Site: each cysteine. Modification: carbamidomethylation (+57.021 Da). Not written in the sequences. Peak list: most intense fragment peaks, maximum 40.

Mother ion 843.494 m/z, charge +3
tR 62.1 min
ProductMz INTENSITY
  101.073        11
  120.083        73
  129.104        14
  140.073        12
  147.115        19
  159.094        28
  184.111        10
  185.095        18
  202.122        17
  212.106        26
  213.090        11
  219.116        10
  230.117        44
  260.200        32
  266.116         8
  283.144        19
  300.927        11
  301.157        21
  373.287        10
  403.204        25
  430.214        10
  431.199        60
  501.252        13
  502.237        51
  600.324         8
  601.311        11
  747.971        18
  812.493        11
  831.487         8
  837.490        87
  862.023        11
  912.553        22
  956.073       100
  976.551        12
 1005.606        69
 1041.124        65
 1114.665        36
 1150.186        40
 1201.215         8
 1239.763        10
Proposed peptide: QTAFAVSTVEVRPVLTGVNWILK, probability 0.99
Mods: none; Chemical formula: C117H190N30O32; Monoisotopic mass: 2527.4162 Da; Matched intensity: 91%; Bond coverage: 13 of 22; Observed mass: 2527.460 Da; Stretches of unproven order: Q1-T2, V11-R12, P13-W20
Annotation:
y1 147.115
y2 260.200
y3 373.287
y11 1239.763
y13²⁺ 747.971
y14²⁺ 812.493
y15²⁺ 862.023
y16²⁺ 912.553
y17²⁺ 956.073
y18²⁺ 1005.606
y19²⁺ 1041.124
y20²⁺ 1114.665
y21²⁺ 1150.186
b2 230.117
b3 301.157
y1-H2O 129.104
b2-H2O 212.106
b2-NH3 213.090
b3-H2O 283.144
b4-H2O 430.214
b4-NH3 431.199
b5-H2O 501.252
b5-NH3 502.237
b6-H2O 600.324
b6-NH3 601.311
b19-H2O²⁺ 976.551
a1 101.073
a2 202.122
p-H2O³⁺ 837.490
int. AF 219.116
imm F 120.083
imm W 159.094

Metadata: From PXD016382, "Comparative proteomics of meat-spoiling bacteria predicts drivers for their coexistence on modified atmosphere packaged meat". Peptides were produced with trypsin as the protease. Mass spectrometer Q Exactive HF-X, fragmentation HCD.